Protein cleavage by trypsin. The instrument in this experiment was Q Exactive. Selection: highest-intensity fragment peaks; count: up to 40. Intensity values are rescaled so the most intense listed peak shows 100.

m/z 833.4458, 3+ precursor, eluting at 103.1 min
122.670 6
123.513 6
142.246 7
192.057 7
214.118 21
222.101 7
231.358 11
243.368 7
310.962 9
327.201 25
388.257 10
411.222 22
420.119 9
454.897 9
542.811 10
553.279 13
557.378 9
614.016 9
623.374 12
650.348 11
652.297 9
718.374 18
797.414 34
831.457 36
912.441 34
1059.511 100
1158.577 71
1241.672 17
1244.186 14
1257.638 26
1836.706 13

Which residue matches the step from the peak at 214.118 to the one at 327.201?
The separation is 113.083, consistent with leucine or isoleucine (L/I) at residue mass 113.084.

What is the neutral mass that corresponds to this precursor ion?
With 1.00728 as the proton mass, (m/z − 1.00728) × 3 = 2497.316 Da.

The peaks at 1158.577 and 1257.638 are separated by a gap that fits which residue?
The separation is 99.061, consistent with valine (V) at residue mass 99.068.

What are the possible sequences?
VNIVYELPLAEVVFDFFDQLK
Match probability: 0.99

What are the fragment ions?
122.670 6 none
123.513 6 none
142.246 7 none
192.057 7 none
214.118 21 b2
222.101 7 none
231.358 11 none
243.368 7 none
310.962 9 none
327.201 25 b3
388.257 10 y3
411.222 22 internal PLAE
420.119 9 none
454.897 9 none
542.811 10 none
553.279 13 none
557.378 9 none
614.016 9 none
623.374 12 none
650.348 11 y5
652.297 9 none
718.374 18 b6
797.414 34 y6
831.457 36 b7
912.441 34 y7
1059.511 100 y8
1158.577 71 y9
1241.672 17 b11
1244.186 14 none
1257.638 26 y10
1836.706 13 none

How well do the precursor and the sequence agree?
+0.4 ppm, based on a calculated m/z of 833.4454.